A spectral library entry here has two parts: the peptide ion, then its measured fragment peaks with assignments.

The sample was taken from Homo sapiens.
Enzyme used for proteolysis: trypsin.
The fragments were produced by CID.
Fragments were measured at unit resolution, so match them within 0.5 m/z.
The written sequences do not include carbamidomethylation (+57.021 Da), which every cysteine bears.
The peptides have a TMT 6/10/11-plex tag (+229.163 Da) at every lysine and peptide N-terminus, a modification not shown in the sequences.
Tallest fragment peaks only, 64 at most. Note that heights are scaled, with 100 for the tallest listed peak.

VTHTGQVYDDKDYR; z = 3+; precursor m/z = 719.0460
230.21 1
321.19 2
329.25 1
338.21 25 y2
339.17 4
405.75 2 y4++
427.20 2
430.32 2
463.35 5 y5++
473.30 5
567.43 3 b3
588.31 4
606.73 2
651.86 1
655.38 1
658.04 1
659.18 10
661.19 1
666.10 2
666.93 5
668.32 1
670.47 5
673.34 1
686.65 2
687.59 3
688.44 1
692.73 1
694.97 1
697.22 2
697.97 2
699.03 3
700.68 1
701.38 6
702.46 2
704.53 4
707.29 3
710.32 4
713.17 1
744.49 1
795.55 1
842.51 2
843.54 1
860.67 2
863.51 2
887.34 2
888.09 1
900.61 4 b12-H2O++
901.42 2
909.62 100 b12++
910.43 13
911.25 1
913.75 3
914.38 3
963.62 3
990.79 4
991.57 3
999.29 6
1000.18 9
1001.12 5
1150.61 1
1230.55 4 b9
1231.54 2 b9 isotope
1345.62 3 b10
1346.67 1 b10 isotope
Estimated confidence: firm